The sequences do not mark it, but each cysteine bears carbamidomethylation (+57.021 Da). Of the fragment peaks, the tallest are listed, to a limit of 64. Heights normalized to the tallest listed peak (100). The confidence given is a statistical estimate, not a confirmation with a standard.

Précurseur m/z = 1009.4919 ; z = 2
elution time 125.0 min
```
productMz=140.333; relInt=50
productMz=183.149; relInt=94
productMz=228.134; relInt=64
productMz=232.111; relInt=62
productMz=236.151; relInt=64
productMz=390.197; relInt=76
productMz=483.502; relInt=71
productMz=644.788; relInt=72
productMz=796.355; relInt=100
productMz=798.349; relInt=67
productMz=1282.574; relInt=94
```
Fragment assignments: y4+ = 390.197; y8+ = 796.355; b2+ = 228.134
ID: NLGPINQWWISGFDGGEK, 60%
Precursor neutral mass: 2016.969 Da

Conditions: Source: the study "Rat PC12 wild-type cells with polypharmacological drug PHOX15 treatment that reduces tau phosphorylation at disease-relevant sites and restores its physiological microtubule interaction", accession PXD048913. The biological material was derived from Rattus norvegicus. The protease used was trypsin. These spectra were measured on Q Exactive.